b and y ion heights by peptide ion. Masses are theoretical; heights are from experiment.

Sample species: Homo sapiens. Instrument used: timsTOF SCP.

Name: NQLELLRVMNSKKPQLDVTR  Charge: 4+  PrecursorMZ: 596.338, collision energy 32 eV
375.235	999	y3
414.732	35	y7²⁺
478.780	328	y8²⁺
485.235	133	b4
490.262	152	y4
603.346	230	y5
643.365	406	y11²⁺
731.405	429	y6
828.457	382	y7
890.499	437	b15²⁺
956.552	226	y8
1515.831	35	y13

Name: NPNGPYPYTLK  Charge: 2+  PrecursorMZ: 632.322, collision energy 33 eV
212.103	191	b2
260.197	207	y2
326.146	132	b3
361.245	211	y3
383.167	113	b4
524.308	334	y4
621.361	999	y5
643.283	126	b6
784.424	249	y6
881.477	188	y7
938.498	207	y8
1004.447	140	b9
1052.541	166	y9

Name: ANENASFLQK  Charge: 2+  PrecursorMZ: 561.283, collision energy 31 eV
275.171	296	y2
315.130	241	b3
388.255	237	y3
429.173	344	b4
500.210	363	b5
535.324	529	y4
622.356	999	y5
693.393	375	y6
734.310	190	b7
807.436	466	y7
936.479	221	y8
975.453	115	b9
1050.521	194	y9

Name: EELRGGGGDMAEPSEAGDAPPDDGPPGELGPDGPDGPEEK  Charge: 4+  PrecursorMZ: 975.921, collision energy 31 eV
386.180	637	y7²⁺
520.730	925	y10²⁺
537.238	999	b11²⁺
549.241	807	y11²⁺
601.759	918	b12²⁺
650.285	784	b13²⁺
771.352	385	y7
793.841	385	b16²⁺
824.378	503	y17²⁺
915.384	414	b19²⁺
1036.458	733	y21²⁺
1040.453	466	y10
1071.977	274	y22²⁺
1097.475	607	y11
1155.974	725	b24²⁺
1346.059	348	b28²⁺
1493.675	474	y15

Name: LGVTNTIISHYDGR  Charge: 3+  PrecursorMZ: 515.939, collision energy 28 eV
270.181	835	b3
324.148	809	y5²⁺
367.664	664	y6²⁺
424.206	828	y7²⁺
480.749	822	y8²⁺
510.231	607	y4
531.272	999	y9²⁺
586.320	569	b6
638.818	790	y11²⁺
647.290	215	y5
688.352	367	y12²⁺
716.863	683	y13²⁺
734.322	493	y6
847.406	588	y7
960.490	139	y8
1061.537	303	y9
1175.580	285	y10

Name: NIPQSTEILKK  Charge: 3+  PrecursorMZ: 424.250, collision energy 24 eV
501.376	371	y4
522.308	999	y9²⁺
630.419	512	y5
731.466	391	y6
818.498	295	y7

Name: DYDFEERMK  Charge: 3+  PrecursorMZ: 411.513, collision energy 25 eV
420.208	999	y6²⁺
434.254	435	y3
477.721	411	y7²⁺
563.297	325	y4
692.340	558	y5
839.408	539	y6

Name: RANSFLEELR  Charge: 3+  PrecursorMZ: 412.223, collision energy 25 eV
288.203	796	y2
330.190	558	y5²⁺
342.188	651	b3
417.246	563	y3
504.261	755	y8²⁺
546.288	999	y4
576.289	558	b5
659.372	331	y5
689.373	534	b6
818.416	320	b7

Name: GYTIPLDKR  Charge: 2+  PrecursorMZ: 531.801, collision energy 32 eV
221.092	231	b2
303.214	213	y2
322.140	266	b3
418.241	287	y3
435.224	221	b4
531.325	258	y4
628.378	999	y5
645.361	252	b6
741.462	239	y6
842.509	245	y7

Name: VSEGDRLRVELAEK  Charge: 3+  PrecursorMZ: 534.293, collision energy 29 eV
373.172	267	b4
457.246	999	b8²⁺
488.199	397	b5
557.341	645	y9²⁺
571.302	583	b10²⁺
614.854	546	y10²⁺
627.844	422	b11²⁺
643.365	440	y11²⁺
663.362	484	b12²⁺
688.388	919	y6
707.886	440	y12²⁺
727.884	825	b13²⁺
751.402	720	y13²⁺

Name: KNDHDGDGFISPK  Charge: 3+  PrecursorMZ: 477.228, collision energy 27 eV
244.166	645	y2
331.198	645	y3
420.168	728	b8²⁺
468.227	541	y9²⁺
536.757	548	y10²⁺
594.270	999	y11²⁺
648.372	264	y6
651.291	721	y12²⁺
763.398	354	y7
782.306	624	b7
820.420	243	y8
839.328	354	b8
935.447	375	y9
986.396	340	b9

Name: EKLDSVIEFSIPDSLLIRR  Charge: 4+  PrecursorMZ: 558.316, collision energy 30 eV
258.145	404	b2
379.256	685	y6²⁺
436.769	644	y7²⁺
485.296	999	y8²⁺
486.256	224	b4
531.279	575	b9²⁺
541.838	522	y9²⁺
557.388	485	y4
573.288	396	b5
585.354	530	y10²⁺
658.888	546	y11²⁺
672.356	461	b6
723.409	587	y12²⁺
757.504	200	y6
785.440	265	b7
914.483	624	b8

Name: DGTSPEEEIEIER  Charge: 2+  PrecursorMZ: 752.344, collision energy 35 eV
274.103	578	b3
304.162	775	y2
361.135	539	b4
417.246	769	y3
458.188	477	b5
546.288	483	y4
587.231	623	b6
659.372	567	y5
716.273	449	b7
788.415	365	y6
845.316	370	b8
917.457	775	y7
958.400	303	b9
1046.500	320	y8
1143.553	999	y9
1230.585	393	y10

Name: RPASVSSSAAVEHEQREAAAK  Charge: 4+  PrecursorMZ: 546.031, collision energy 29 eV
254.161	447	b2
289.187	368	y3
299.669	999	b6²⁺
325.198	166	b3
386.701	469	b8²⁺
387.217	519	y7²⁺
412.230	487	b4
422.220	559	b9²⁺
451.738	498	y8²⁺
457.738	454	b10²⁺
489.267	299	y5
511.299	472	b5
520.268	379	y9²⁺
584.789	469	y10²⁺
598.331	508	b6
634.323	754	y11²⁺
640.323	335	b13²⁺
645.368	213	y6
669.842	335	y12²⁺
685.363	310	b7
704.844	346	b14²⁺
705.360	675	y13²⁺
748.876	325	y14²⁺
772.395	292	b8
773.426	350	y7
792.392	307	y15²⁺
835.908	314	y16²⁺
843.432	444	b9
902.469	184	y8
914.469	220	b10
1039.528	263	y9